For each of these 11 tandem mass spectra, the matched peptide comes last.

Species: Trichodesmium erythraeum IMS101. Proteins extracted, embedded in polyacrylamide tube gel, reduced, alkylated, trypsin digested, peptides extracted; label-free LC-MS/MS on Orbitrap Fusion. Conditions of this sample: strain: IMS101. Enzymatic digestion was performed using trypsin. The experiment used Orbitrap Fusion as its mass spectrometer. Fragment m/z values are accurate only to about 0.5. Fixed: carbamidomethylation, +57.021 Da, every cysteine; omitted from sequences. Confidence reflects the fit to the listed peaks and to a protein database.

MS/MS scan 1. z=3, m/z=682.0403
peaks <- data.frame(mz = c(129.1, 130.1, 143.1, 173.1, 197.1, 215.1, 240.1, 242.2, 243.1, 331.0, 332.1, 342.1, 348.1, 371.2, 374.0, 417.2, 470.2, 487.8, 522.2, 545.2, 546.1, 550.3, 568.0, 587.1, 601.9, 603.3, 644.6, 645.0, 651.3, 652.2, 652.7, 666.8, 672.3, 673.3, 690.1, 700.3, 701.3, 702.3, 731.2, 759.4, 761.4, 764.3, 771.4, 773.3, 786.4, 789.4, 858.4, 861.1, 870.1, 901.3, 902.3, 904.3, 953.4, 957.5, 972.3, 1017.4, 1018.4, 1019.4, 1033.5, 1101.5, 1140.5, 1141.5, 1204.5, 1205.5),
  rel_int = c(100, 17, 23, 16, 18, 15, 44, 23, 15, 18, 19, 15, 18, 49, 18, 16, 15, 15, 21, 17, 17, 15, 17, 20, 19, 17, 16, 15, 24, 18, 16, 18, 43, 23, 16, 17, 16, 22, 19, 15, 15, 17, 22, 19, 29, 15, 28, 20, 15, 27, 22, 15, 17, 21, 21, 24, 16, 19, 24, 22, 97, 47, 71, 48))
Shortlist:
  LKELVEKPANSALELM[Oxidation]SR | probable, 90%
Matched intensity: 23%; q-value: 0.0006; Source protein: Serine phosphatase (Tery_5014, Q10UZ8); Neutral mass: 2043.099 Da
Fragment ions: 522.2 is y4 | 651.3 is y5 +E | 764.3 is y6 +L | 1204.5 is y11 | 603.3 is y11 2+ | 666.8 is y12 2+ +K | 731.2 is y13 2+ +E | 601.9 is y16 3+ +ELV | 644.6 is y17 3+ +K | 242.2 is b2 +LK | 371.2 is b3 +E | 904.3 is y8-H2O | 1205.5 is y11 iso1

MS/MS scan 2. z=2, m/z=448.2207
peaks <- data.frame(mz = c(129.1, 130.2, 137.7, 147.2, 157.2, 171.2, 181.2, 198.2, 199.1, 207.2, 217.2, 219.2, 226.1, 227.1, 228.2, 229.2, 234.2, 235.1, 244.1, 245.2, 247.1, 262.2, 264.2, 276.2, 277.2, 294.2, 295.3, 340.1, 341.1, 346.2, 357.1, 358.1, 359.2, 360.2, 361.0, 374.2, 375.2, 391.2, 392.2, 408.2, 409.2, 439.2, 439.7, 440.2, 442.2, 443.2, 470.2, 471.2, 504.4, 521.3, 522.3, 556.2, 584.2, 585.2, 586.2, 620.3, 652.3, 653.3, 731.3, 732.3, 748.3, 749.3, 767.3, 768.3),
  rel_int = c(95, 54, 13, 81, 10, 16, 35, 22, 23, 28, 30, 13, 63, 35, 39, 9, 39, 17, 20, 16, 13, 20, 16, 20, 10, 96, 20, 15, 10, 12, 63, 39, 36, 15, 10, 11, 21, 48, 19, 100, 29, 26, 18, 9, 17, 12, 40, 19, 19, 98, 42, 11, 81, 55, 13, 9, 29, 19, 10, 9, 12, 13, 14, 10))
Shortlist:
  QDMLNFK | confident, 99%
Matched intensity: 50%; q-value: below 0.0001; Source protein: PfkB (Tery_3284, Q10ZC8); Neutral mass: 894.427 Da
Fragment ions: 147.2 is y1 +K | 294.2 is y2 +F | 408.2 is y3 +N | 521.3 is y4 +L | 652.3 is y5 +M | 767.3 is y6 +D | 244.1 is b2 +QD | 749.3 is b6 | 129.1 is y1-H2O | 276.2 is y2-H2O | 226.1 is b2-H2O | 357.1 is b3-H2O | 470.2 is b4-H2O | 584.2 is b5-H2O | 731.3 is b6-H2O | 375.2 is b3 or y6-H2O 2+ | 439.2 is precursor-H2O 2+ | 409.2 is y3 iso1 | 522.3 is y4 iso1

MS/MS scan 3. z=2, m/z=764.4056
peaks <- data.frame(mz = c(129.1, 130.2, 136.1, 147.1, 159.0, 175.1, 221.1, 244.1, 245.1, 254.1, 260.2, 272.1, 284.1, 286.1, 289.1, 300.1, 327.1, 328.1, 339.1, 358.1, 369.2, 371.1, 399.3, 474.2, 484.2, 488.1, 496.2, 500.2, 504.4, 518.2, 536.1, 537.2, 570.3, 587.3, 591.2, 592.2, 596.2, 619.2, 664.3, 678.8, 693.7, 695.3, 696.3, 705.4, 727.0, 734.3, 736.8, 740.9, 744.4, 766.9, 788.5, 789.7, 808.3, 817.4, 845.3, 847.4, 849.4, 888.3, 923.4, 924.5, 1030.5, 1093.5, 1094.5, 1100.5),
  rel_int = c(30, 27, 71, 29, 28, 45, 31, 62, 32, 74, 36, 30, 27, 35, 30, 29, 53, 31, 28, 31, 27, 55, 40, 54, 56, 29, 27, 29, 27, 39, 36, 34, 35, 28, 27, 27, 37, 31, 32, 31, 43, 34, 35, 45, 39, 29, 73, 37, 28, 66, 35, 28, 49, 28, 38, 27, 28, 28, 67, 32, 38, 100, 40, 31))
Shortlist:
  ASIYGIDLSANYLK | confident, 99%
Matched intensity: 31%; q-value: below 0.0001; Source protein: Methyltransferase type 11 (Tery_3833, Q10XZ8); Neutral mass: 1526.797 Da
Fragment ions: 147.1 is y1 +K | 260.2 is y2 +L | 695.3 is y6 | 808.3 is y7 +L | 923.4 is y8 +D | 1093.5 is y10 +GI | 159.0 is b2 +AS | 272.1 is b3 +I | 591.2 is y5-NH3 | 254.1 is b3-H2O | 474.2 is b5-H2O | 587.3 is b6-H2O | 244.1 is a3 | 136.1 is imm Y | 924.5 is y8 iso1 | 1094.5 is y10 iso1

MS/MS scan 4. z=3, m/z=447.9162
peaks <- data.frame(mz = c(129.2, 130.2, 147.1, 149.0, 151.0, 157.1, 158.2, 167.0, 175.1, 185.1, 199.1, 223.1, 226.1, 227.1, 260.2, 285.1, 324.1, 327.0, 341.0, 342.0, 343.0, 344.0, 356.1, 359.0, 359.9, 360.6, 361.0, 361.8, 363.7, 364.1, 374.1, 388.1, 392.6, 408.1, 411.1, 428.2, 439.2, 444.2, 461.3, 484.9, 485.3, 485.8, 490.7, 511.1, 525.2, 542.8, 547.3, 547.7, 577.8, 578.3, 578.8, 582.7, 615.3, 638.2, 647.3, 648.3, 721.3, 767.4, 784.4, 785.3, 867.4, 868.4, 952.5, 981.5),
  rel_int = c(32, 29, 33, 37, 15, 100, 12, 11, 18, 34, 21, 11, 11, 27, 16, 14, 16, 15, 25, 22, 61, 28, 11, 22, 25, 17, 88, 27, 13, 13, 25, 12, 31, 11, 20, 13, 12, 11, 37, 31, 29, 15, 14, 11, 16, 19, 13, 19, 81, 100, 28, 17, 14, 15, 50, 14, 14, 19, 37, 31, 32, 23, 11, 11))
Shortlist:
  LALLM[Oxidation]HWSNLK | confident, 99%
Matched intensity: 30%; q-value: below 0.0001; Source protein: N-acetylmuramic acid 6-phosphate etherase (murQ, Q119L1); Neutral mass: 1340.727 Da
Fragment ions: 147.1 is y1 +K | 260.2 is y2 +L | 374.1 is y3 +N | 461.3 is y4 +S | 647.3 is y5 +W | 324.1 is y5 2+ | 784.4 is y6 +H | 392.6 is y6 2+ | 615.3 is y10 2+ | 185.1 is b2 +LA | 484.9 is b8 2+ | 129.2 is y1-H2O | 767.4 is y6-NH3 | 157.1 is a2 | 648.3 is y5 iso1

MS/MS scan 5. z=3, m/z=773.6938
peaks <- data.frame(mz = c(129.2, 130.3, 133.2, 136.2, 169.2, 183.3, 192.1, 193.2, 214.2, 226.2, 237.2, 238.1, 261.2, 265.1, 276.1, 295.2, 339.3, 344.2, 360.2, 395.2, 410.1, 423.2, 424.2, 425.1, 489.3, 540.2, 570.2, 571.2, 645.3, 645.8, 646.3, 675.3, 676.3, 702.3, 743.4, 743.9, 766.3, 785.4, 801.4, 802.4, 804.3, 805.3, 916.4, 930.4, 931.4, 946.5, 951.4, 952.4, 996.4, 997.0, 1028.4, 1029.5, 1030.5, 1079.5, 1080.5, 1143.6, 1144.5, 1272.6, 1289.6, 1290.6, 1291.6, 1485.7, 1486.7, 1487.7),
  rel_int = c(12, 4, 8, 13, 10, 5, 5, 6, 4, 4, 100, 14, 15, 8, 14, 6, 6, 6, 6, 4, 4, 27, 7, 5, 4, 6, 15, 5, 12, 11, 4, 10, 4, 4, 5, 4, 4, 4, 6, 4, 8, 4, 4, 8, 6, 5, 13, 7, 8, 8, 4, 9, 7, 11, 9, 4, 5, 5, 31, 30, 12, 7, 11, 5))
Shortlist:
  TYCDFM[Oxidation]PVPIKFEGEEVNK | confident, 99%
Matched intensity: 52%; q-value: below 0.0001; Source protein: ATP-binding region, ATPase-like (Tery_4127, Q10X89); Neutral mass: 2318.060 Da
Fragment ions: 261.2 is y2 +NK | 360.2 is y3 +V | 489.3 is y4 +E | 675.3 is y6 +GE | 804.3 is y7 +E | 951.4 is y8 +F | 1079.5 is y9 +K | 1289.6 is y11 +PI | 645.3 is y11 2+ | 1485.7 is y13 +PV | 743.4 is y13 2+ | 1028.4 is y17 2+ | 265.1 is b2 +TY | 129.2 is y1-H2O | 1272.6 is y11-NH3 | 237.2 is a2 | 136.2 is imm Y | 676.3 is y6 iso1 | 805.3 is y7 iso1 | 952.4 is y8 iso1 | 1080.5 is y9 iso1 | 1290.6 is y11 iso1

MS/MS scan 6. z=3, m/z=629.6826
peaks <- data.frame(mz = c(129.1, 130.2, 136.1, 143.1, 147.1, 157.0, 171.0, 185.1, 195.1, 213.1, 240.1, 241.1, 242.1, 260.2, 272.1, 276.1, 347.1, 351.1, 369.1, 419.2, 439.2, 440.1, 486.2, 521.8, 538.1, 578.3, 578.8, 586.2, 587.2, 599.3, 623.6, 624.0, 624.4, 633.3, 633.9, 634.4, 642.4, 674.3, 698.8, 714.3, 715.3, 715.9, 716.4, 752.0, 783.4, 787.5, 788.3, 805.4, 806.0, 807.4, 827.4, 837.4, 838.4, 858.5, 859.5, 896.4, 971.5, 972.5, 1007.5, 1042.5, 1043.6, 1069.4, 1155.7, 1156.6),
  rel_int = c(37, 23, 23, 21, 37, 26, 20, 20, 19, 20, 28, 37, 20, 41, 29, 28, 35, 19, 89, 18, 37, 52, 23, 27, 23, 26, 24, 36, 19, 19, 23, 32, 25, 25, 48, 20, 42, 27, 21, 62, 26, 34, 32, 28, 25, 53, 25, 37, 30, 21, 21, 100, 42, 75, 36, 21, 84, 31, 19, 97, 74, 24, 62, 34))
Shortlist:
  QEQAFQLALAIREELK | confident, 99%
Matched intensity: 58%; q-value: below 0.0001; Source protein: 5-methyltetrahydropteroyltriglutamate--homocysteine methyltransferase (metE, Q117R7); Neutral mass: 1886.026 Da
Fragment ions: 147.1 is y1 +K | 260.2 is y2 +L | 195.1 is y3 2+ +E | 674.3 is y5 +RE | 787.5 is y6 +I | 858.5 is y7 +A | 971.5 is y8 +L | 486.2 is y8 2+ | 1042.5 is y9 +A | 521.8 is y9 2+ | 1155.7 is y10 +L | 578.3 is y10 2+ | 642.4 is y11 2+ +Q | 715.9 is y12 2+ +F | 129.1 is y1-H2O | 633.3 is y11-H2O 2+ | 240.1 is b2-H2O | 241.1 is b2-NH3 | 369.1 is b3-NH3 | 439.2 is b4-H2O | 440.1 is b4-NH3 | 586.2 is b5-H2O | 714.3 is b6-H2O | 827.4 is b7-H2O | 624.0 is precursor-H2O 3+ | 788.3 is y6 iso1 | 859.5 is y7 iso1 | 972.5 is y8 iso1 | 1043.6 is y9 iso1 | 1156.6 is y10 iso1

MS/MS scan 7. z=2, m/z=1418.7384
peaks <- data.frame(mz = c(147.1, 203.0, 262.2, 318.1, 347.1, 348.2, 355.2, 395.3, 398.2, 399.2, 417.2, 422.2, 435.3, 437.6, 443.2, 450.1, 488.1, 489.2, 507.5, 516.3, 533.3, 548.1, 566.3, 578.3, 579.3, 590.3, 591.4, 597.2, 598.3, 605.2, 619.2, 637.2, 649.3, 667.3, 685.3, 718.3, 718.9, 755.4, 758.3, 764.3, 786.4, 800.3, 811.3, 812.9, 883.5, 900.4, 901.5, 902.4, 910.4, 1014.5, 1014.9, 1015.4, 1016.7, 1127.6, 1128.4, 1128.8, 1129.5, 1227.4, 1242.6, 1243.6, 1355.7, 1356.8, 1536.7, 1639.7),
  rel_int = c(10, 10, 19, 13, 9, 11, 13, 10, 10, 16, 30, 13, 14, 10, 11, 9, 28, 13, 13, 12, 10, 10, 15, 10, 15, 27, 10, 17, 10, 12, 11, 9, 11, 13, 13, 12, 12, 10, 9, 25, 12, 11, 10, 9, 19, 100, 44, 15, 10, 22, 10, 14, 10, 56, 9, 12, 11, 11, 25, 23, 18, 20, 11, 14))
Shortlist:
  VSFTVAMYQLGGQVIDLNPNVTQVSR | probable, 90%
Matched intensity: 48%; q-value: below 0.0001; Source protein: Ornithine carbamoyltransferase (Tery_1323, Q116D0); Neutral mass: 2835.462 Da
Fragment ions: 262.2 is y2 +SR | 489.2 is y4 +QV | 590.3 is y5 +T | 900.4 is y8 +PNV | 1014.5 is y9 +N | 1127.6 is y10 +L | 1242.6 is y11 +D | 1355.7 is y12 +I | 1639.7 is y15 +GQV | 435.3 is b4 | 605.2 is b6 +VA | 786.4 is y7-NH3 | 883.5 is y8-NH3 | 417.2 is b4-H2O | 516.3 is b5-H2O | 718.3 is b7-H2O | 591.4 is y5 iso1 | 901.5 is y8 iso1 | 1128.4 is y10 iso1 | 1243.6 is y11 iso1

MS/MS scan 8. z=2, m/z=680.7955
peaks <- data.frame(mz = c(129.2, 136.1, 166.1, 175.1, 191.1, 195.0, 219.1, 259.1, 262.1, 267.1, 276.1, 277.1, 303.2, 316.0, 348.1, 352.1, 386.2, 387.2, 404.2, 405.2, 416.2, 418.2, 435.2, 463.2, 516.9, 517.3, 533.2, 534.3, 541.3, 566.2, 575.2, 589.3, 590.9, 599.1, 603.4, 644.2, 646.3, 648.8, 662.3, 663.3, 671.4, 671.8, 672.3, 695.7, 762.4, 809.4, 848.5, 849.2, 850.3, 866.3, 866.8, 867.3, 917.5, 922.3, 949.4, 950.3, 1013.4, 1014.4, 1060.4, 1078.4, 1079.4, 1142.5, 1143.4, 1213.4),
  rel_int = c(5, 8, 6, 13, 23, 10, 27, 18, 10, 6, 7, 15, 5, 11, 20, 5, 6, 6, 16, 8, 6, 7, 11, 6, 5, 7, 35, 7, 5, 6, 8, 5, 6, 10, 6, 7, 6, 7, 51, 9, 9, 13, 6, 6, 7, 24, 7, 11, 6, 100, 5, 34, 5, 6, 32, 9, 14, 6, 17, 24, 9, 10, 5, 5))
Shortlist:
  FAEM[Oxidation]GFEEQTR | confident, 99%
Matched intensity: 52%; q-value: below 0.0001; Source protein: DUF3086 domain-containing protein (Tery_3051, Q10ZX5); Neutral mass: 1359.576 Da
Fragment ions: 175.1 is y1 +R | 276.1 is y2 +T | 404.2 is y3 +Q | 533.2 is y4 +E | 662.3 is y5 +E | 809.4 is y6 +F | 866.3 is y7 +G | 1013.4 is y8 +M[Oxidation] | 1142.5 is y9 +E | 1213.4 is y10 +A | 219.1 is b2 +FA | 348.1 is b3 +E | 259.1 is y2-NH3 | 386.2 is y3-H2O | 644.2 is y5-H2O | 848.5 is y7-H2O | 191.1 is a2 | 671.8 is precursor-H2O 2+ | 663.3 is y5 iso1 | 1014.4 is y8 iso1 | 1143.4 is y9 iso1

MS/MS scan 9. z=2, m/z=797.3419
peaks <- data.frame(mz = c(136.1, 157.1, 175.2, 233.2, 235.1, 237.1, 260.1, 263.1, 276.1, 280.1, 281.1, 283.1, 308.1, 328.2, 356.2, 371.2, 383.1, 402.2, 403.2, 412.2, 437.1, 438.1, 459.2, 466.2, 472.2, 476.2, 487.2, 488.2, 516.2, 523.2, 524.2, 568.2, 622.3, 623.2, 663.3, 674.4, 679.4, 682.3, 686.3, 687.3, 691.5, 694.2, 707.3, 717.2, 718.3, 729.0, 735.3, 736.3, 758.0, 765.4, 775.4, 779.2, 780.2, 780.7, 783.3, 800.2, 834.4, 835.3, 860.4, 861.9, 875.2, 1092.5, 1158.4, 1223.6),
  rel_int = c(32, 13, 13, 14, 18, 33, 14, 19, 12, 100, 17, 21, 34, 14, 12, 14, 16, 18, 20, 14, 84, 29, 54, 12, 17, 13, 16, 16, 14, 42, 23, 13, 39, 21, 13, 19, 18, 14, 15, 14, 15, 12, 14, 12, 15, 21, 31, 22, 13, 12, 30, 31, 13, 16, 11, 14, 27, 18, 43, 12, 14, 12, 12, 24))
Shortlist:
  CFEMQVLYGM[Oxidation]GDK | confident, 98%
Matched intensity: 26%; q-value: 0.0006; Source protein: L-glutamate gamma-semialdehyde dehydrogenase (Tery_3446, Q10YY5); Neutral mass: 1592.669 Da
Fragment ions: 466.2 is y4 | 523.2 is y5 +G | 686.3 is y6 +Y | 308.1 is b2 +CF | 437.1 is b3 +E | 568.2 is b4 +M | 280.1 is a2 | 136.1 is imm Y | 438.1 is b3 iso1

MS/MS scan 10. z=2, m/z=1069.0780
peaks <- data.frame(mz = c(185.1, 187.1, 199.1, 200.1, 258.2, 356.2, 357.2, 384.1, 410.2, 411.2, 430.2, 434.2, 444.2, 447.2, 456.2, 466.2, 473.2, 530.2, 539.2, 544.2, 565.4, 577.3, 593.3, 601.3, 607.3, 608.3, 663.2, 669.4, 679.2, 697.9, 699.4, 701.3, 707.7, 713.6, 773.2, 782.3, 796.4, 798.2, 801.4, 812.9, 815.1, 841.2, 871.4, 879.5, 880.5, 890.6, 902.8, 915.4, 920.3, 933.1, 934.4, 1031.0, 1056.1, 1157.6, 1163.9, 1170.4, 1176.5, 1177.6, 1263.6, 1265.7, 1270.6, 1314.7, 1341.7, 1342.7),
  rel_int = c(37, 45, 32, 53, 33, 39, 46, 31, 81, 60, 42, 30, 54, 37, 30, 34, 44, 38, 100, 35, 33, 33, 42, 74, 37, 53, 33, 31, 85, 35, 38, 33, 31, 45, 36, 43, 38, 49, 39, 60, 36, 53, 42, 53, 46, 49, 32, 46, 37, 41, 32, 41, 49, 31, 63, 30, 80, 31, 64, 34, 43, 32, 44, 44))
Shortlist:
  [Gln->pyro-Glu]-QVAQESAVALQDLTVQQVVK | probable, 90%
Matched intensity: 19%; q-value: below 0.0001; Source protein: Uncharacterized protein (Tery_4353, Q10WM9); Neutral mass: 2136.141 Da
Fragment ions: 473.2 is y4 | 601.3 is y5 +Q | 801.4 is y7 +TV | 1157.6 is y10 +QDL | 1270.6 is y11 +L | 1341.7 is y12 +A | 410.2 is b4 | 539.2 is b5 +E | 796.4 is b8 +SAV | 1342.7 is y12 iso1

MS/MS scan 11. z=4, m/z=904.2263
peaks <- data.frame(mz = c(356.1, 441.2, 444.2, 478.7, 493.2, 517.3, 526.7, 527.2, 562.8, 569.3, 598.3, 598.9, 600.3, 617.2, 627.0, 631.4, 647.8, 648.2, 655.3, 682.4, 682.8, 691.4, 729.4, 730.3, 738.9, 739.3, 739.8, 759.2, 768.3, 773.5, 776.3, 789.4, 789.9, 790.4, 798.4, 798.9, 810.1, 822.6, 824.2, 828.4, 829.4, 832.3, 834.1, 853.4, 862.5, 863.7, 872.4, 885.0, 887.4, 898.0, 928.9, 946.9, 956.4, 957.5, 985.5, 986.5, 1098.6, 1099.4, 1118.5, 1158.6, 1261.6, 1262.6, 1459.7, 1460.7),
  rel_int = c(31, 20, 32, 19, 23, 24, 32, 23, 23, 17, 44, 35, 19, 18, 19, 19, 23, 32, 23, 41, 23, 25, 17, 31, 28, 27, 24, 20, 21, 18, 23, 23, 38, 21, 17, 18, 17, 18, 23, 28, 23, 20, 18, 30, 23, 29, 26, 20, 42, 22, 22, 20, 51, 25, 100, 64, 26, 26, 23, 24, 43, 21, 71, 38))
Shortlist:
  AGAGVVHHVQPAAVSITQATEAGTVYLPEEIGEIAK | probable, 90%
Matched intensity: 44%; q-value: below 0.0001; Source protein: L-threonine aldolase (Tery_1646, Q115A4); Neutral mass: 3612.876 Da
Fragment ions: 517.3 is y5 | 759.2 is y7 +EI | 985.5 is y9 +PE | 493.2 is y9 2+ | 1098.6 is y10 +L | 1261.6 is y11 +Y | 631.4 is y11 2+ | 356.1 is b5 | 729.4 is b8 +VHH | 828.4 is b9 +V | 956.4 is b10 +Q | 478.7 is b10 2+ | 527.2 is b11 2+ +P | 562.8 is b12 2+ +A | 598.3 is b13 2+ +A | 648.2 is b14 2+ +V | 691.4 is b15 2+ +S | 798.9 is b17 2+ +IT | 862.5 is b18 2+ +Q | 898.0 is b19 2+ +A | 853.4 is b18-H2O 2+ | 1118.5 is b24-H2O 2+ | 957.5 is b10 iso1 | 986.5 is y9 iso1 | 1262.6 is y11 iso1